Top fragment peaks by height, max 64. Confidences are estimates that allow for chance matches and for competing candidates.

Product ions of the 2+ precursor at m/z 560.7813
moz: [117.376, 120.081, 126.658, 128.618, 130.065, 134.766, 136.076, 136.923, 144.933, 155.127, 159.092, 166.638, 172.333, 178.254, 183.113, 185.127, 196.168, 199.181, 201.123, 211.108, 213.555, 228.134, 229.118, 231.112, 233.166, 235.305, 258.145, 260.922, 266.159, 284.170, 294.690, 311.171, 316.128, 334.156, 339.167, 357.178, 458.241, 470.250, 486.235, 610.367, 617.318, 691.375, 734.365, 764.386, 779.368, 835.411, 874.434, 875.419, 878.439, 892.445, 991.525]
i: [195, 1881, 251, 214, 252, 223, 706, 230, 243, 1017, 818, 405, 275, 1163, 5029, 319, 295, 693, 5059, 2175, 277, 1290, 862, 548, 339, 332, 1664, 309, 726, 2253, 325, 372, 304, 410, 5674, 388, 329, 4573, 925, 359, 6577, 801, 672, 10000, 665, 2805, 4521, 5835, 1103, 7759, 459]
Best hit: EVQFFWEK[Label:13C(6)15N(2)]
ID confidence: very high, 99%
Modifications: a heavy SILAC label on K8
Share of listed intensity explained: 74%
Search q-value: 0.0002
From protein: B-cell receptor CD22 (CD22, P20273)
Location: 538-545
Organism: Homo sapiens
Neutral mass: 1119.548 Da
Ions assigned:
764.386 → y5
892.445 → y6
617.318 → y4
875.419 → y6-NH3
339.167 → b3-H2O
201.123 → a2
470.250 → y3
874.434 → y6-H2O
284.170 → y2
211.108 → b2-H2O
120.081 → immonium F
228.134 → int(VQ)
155.127 → y1
486.235 → b4-H2O
229.118 → b2
159.092 → immonium W
266.159 → y2-H2O
334.156 → int(FW)
357.178 → b3
316.128 → int(WE)

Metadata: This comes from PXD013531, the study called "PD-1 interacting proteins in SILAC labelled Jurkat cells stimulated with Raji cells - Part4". The sample comes from Homo sapiens. The study identifies proteins that interact with PD-1 in Jurkat T cells expressing Twin-Strep-tagged PD-1 after contact with SILAC heavy-labelled Raji B cells, expressing or lacking PD-L1, that present the superantigen SEE. Cells were analysed before stimulation and after 2 min of stimulation, in three independent replicates. Conditions of this sample: strain: Jurkat T cells with heavy-labelled Raji B cells; material: PD-1-OST affinity-purified complexes from cell lysate; extract: Strep-Tactin affinity purification. Proteins were proteolysed with trypsin. Acquisition instrument: Orbitrap Fusion Lumos. Where isotope peaks gave a fragment's charge, it was converted to its singly charged m/z.